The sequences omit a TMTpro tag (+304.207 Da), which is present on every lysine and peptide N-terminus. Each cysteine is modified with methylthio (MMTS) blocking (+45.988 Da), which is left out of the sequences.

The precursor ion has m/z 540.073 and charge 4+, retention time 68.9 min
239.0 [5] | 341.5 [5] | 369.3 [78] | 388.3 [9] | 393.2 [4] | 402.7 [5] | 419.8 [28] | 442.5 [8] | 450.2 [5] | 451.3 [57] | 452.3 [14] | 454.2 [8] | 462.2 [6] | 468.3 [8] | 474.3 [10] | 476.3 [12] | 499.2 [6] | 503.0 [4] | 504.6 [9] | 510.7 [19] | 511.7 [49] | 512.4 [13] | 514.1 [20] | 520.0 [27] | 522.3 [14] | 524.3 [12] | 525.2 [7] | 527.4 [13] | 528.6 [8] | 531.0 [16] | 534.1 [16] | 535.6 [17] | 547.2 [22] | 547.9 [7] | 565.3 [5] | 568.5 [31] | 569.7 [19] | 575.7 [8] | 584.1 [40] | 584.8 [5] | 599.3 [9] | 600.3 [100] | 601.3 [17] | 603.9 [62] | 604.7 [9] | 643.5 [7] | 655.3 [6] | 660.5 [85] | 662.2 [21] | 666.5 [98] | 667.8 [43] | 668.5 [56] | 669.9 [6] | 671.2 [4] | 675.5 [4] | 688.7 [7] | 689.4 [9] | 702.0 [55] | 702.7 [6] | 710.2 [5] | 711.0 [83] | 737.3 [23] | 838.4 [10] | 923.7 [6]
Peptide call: KAVDALLTHCK, probability 0.99
Elemental formula: C77[13C]21H168N18[15N]6O24S2 | Intensity explained: 54% | Backbone bonds with an ion: 8 of 10 | Order not fixed by the main ion series: K1-A2, V3-D4
Peak labels:
- b(1)++ or y(3)++, 369.3
- y(4)++, 419.8
- y(1)+, 451.3
- y(1)+ 13C, 452.3
- y(5)++, 476.3
- b(4)++, 511.7
- precursor-H2O++++, 535.6
- b(5)++, 547.2
- y(7)++, 568.5
- y(2)+, 600.3
- y(2)+ 13C, 601.3
- b(6)++, 603.9
- b(7)++, 660.5
- y(9)++, 675.5
- b(8)-H2O++ or y(10)-H2O++, 702.0
- y(10)++ or b(8)++, 711.0
- y(3)+, 737.3
- y(4)+, 838.4

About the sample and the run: Sample species: Homo sapiens. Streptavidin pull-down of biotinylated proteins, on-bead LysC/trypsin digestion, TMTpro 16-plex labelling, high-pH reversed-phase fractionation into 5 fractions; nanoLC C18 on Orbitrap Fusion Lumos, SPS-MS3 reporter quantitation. Recorded for this sample: strain: neuroblastoma cell line expressing inducible ALK-BirA*; material: cells; extract: streptavidin pull-down of biotinylated proteins. The peptides result from digestion with trypsin. Run on Orbitrap Fusion Lumos, fragmented with CID. Fragment m/z values are accurate only to about 0.5.